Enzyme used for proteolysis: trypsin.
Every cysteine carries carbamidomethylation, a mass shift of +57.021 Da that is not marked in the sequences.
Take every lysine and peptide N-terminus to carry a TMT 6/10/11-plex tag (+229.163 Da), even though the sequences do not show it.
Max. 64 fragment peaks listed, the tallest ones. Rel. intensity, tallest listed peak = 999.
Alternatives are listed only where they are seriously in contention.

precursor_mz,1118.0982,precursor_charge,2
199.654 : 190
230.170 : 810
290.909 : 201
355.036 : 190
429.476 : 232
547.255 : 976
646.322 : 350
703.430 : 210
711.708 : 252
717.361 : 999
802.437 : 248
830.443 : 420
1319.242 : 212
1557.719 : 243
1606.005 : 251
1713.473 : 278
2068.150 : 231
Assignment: SDDVALPLEFTDAAANK
Reliability: 90%
Modifications: only the fixed ones | Mass error: -0.8 ppm | Explained intensity: 60% | Backbone bonds with an ion: 5 of 16 | Observed mass: 2234.182 Da | Stretches of unproven order: S1-D3, P7-D12, A13-K17
Ions assigned:
mz,ion
717.361,b5
547.255,b3
230.170,whole tag
830.443,b6
646.322,b4
703.430,y5